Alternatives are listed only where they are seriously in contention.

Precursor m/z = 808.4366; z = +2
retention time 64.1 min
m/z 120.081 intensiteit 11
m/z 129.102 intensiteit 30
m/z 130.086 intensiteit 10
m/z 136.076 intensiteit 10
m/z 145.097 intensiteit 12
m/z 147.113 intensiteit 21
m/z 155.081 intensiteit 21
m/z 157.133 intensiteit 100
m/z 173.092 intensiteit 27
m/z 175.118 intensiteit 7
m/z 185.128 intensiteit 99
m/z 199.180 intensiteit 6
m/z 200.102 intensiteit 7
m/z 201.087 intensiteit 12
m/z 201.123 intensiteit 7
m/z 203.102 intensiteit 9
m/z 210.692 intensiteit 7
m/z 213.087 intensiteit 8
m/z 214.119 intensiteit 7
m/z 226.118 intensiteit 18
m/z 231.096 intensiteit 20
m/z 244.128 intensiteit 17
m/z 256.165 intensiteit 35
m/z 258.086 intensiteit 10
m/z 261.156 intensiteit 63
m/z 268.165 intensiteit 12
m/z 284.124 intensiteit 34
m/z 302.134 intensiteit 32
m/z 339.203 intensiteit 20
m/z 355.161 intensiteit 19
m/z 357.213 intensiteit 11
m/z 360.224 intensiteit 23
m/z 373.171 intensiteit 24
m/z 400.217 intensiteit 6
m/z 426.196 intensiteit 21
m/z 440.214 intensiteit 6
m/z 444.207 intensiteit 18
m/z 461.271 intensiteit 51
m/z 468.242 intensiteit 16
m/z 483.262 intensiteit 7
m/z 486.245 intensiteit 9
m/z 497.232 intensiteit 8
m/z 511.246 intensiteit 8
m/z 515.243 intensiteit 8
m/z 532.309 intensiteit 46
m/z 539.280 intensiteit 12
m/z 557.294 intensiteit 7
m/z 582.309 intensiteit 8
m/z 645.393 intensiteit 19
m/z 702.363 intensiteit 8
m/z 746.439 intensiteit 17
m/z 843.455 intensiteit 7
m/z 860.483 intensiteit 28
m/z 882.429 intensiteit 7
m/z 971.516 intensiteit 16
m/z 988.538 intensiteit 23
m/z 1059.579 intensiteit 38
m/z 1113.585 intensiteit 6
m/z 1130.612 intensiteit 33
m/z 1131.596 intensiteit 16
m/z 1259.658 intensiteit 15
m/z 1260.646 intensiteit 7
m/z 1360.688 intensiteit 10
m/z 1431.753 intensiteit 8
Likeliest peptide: AIATEAAQNTLATVNK 0.99
Modified residues: none
Molecular formula: C68H118N20O25
Matched intensity: 81%
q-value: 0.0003
Order not shown by the fragments: A1-I2
Matched peaks: 147.11 -> y1; 261.16 -> y2; 360.22 -> y3; 461.27 -> y4; 532.31 -> y5; 645.39 -> y6; 746.44 -> y7; 860.48 -> y8; 988.54 -> y9; 1059.58 -> y10; 1130.61 -> y11; 1259.66 -> y12; 1431.75 -> y14; 185.13 -> b2; 256.17 -> b3; 357.21 -> b4; 557.29 -> b6; 129.10 -> y1-H2O; 130.09 -> y1-NH3; 244.13 -> y2-NH3; 843.46 -> y8-NH3; 971.52 -> y9-NH3; 1113.59 -> y11-NH3; 339.20 -> b4-H2O; 468.24 -> b5-H2O; 539.28 -> b6-H2O; 157.13 -> a2; 145.10 -> internal-AT-CO; 155.08 -> internal-AT-H2O; 173.09 -> internal-AT; 200.10 -> internal-AQ; 201.09 -> internal-EA; 201.12 -> internal-TV; 203.10 -> internal-TE-CO; 213.09 -> internal-TE-H2O; 214.12 -> internal-VN; 231.10 -> internal-TE; 284.12 -> internal-ATE-H2O; 302.13 -> internal-ATE; 373.17 -> internal-ATEA; 400.22 -> internal-NTLA

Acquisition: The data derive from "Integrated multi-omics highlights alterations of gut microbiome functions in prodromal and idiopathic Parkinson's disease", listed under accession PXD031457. Sample details: organism: human gut metagenome; material: feces. Digestion: trypsin. MS used: Q Exactive HF.